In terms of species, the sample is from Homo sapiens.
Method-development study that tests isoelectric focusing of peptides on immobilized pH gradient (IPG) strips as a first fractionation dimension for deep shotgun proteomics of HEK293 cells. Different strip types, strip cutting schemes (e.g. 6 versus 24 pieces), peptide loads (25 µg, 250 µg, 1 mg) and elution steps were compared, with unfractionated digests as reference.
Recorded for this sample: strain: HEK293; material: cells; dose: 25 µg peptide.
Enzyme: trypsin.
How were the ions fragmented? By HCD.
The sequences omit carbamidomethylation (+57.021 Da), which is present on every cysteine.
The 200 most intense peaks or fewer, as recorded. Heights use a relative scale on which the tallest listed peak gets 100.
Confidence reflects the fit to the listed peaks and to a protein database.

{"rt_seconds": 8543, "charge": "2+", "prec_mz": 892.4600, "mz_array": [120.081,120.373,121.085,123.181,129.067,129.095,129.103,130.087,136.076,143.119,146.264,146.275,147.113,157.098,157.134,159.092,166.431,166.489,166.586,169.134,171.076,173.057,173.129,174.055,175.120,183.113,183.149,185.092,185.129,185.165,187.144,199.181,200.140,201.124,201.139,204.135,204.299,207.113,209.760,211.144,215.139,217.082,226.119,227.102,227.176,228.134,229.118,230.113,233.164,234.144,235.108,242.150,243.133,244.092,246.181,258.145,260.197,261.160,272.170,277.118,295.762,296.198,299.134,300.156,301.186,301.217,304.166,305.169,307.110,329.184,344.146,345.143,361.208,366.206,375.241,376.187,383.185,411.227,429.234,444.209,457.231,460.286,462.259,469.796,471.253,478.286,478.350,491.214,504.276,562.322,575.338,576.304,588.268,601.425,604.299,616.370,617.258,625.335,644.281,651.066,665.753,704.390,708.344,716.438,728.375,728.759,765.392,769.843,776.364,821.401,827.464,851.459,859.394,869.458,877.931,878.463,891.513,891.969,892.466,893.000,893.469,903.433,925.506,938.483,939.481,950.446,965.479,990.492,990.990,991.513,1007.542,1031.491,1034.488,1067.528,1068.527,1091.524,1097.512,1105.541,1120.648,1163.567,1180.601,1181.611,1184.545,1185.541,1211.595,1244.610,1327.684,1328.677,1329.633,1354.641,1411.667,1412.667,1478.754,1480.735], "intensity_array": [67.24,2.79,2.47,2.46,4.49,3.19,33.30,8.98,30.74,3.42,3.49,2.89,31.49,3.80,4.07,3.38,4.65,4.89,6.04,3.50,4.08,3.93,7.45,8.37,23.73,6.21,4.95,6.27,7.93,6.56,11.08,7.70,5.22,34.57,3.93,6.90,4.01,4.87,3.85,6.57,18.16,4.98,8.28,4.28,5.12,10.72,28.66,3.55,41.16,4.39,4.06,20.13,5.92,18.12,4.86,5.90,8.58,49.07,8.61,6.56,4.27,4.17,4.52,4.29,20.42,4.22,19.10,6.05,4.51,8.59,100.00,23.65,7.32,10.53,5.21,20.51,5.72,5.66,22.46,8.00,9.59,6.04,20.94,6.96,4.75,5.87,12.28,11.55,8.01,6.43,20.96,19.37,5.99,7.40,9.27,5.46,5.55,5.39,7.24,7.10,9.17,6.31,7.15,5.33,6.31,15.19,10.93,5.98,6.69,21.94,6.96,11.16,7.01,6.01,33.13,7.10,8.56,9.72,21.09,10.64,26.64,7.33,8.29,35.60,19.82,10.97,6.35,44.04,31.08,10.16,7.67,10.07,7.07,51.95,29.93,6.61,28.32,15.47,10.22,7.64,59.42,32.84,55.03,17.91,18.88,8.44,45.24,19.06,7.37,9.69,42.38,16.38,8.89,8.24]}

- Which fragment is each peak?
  {"147.113": "y1 +K", "246.181": "y2 +V", "361.208": "y3 +D", "462.259": "y4 +T", "575.338": "y5 +I", "704.390": "y6 +E", "851.459": "y7 +F", "938.483": "y8 +S", "1067.528": "y9 +E", "1180.601": "y10 +L", "1327.684": "y11 +F", "229.118": "b2 +LD", "344.146": "b3 +D", "457.231": "b4 +L", "604.299": "b5 +F", "129.103": "y1-H2O", "130.087": "y1-NH3", "1163.567": "y10-NH3", "201.124": "a2", "429.234": "a4", "576.304": "a5", "376.187": "int(DLF)", "491.214": "int(DDLF)", "120.081": "imm F", "121.085": "imm F iso1", "939.481": "y8 iso1", "1068.527": "y9 iso1", "1181.611": "y10 iso1", "1328.677": "y11 iso1"}

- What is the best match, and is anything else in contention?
  LDDLFLESFEITDVK
Confidence: secure
Other contenders: -

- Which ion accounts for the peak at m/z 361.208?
  It is y3 at m/z 361.208: the last 3 residues (DVK), charge 1+.

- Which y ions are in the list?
  y1, y2, y3, y4, y5, y6, y7, y8, y9, y10 and y11.

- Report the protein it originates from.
  RNA-binding protein PNO1 (PNO1, Q9NRX1), residues 155 to 169.

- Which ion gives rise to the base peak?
  m/z 344.146, ion b3, the first 3 residues (LDD), charge 1+.